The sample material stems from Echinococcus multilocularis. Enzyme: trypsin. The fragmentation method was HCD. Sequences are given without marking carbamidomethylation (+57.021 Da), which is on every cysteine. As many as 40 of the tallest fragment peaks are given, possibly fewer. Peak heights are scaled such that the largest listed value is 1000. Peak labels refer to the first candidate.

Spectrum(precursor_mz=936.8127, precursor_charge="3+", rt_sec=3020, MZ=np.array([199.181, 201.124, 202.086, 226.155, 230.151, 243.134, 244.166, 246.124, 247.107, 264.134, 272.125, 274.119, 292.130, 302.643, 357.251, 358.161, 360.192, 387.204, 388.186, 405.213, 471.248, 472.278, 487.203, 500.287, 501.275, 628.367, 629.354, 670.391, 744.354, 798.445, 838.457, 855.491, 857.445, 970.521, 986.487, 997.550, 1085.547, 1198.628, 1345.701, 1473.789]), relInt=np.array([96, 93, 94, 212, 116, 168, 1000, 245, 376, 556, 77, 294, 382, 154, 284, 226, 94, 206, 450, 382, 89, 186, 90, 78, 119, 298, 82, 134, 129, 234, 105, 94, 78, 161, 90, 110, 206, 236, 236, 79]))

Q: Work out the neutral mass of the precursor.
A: Subtract 1.00728 from the m/z and multiply the result by 3: 2807.416 Da.

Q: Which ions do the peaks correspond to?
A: {"y2": 244.166, "y3": 357.251, "y4": 472.278, "y6": 628.367, "y8": 855.491, "y9": 970.521, "y10": 1085.547, "y11": 1198.628, "y12": 1345.701, "y13": 1473.789, "y15++": 838.457, "b2": 292.130, "b3": 405.213, "y2-H2O": 226.155, "b2-H2O": 274.119, "b3-H2O": 387.204, "b3-NH3": 388.186, "b4-H2O": 500.287, "b4-NH3": 501.275, "b6-H2O": 744.354, "b7-H2O": 857.445, "b8-H2O": 986.487, "a2": 264.134, "int(TK)": 230.151, "int(LE)": 243.134, "int(GVD)": 272.125, "int(LED)": 358.161, "int(LLED)": 471.248, "int(EDIE)": 487.203}

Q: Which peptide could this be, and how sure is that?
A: QYLLEDIEETTKFLDDQVGVDLPK
Confidence: high

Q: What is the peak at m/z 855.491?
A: m/z 855.491 corresponds to y8, i.e. the last 8 residues (QVGVDLPK), charge 1+.

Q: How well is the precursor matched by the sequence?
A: Theory gives m/z 936.8112; the error is then +1.6 ppm.